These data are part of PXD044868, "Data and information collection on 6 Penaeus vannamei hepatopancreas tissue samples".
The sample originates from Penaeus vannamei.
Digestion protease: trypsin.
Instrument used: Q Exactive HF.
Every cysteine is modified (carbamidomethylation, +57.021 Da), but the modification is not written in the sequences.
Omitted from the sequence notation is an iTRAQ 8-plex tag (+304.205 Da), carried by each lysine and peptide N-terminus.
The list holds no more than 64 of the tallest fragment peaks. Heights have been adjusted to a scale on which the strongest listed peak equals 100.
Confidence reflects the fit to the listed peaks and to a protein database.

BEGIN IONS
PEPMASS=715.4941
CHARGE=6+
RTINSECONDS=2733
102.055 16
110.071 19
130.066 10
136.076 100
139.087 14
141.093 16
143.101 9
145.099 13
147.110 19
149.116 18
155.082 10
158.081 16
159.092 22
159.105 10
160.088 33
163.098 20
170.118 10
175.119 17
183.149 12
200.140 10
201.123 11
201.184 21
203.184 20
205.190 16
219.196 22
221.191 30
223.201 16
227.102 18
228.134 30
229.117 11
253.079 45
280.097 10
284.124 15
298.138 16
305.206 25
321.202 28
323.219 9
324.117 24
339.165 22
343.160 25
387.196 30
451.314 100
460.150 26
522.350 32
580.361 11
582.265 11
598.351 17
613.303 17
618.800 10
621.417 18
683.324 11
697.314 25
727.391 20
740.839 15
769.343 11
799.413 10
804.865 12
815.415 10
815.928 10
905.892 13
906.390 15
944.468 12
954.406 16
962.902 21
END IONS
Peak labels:
| m/z | ion |
|---|---|
| 451.31 | y_1 |
| 136.08 | Imm-Y |
| 460.15 | internal-PCSD |
| 159.09 | Imm-W |
| 962.90 | b_14++ |
| 727.39 | y_3 |
| 110.07 | Imm-H |
| 598.35 | y_2 |
| 102.06 | Imm-E |
| 298.14 | internal-PEA |
| 954.41 | b_14-NH3++ |
| 906.39 | b_13++ iso1 |
| 740.84 | b_9++ |
| 284.12 | internal-GPE |
| 905.89 | b_13++ |
| 944.47 | y_14-NH3++ |
| 804.87 | b_11++ |
| 769.34 | b_10++ |
| 683.32 | b_8++ |
| 618.80 | b_7++ |
| 799.41 | b_4 |
ID: NWGHHWNEN(deam)GASDNPCSDIYAGPEAFSEIEM(ox)K (prob. 0.90)
PTMs: deamidation on N9 and oxidation on M31
Monoisotopic mass: 4286.9159 Da
Explained intensity: 39%
Bond coverage: 11 of 31
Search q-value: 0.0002
Precursor neutral mass: 4286.921 Da
Stretches of unproven order: N1-H4, H5-N7, S12-D13, P15-I29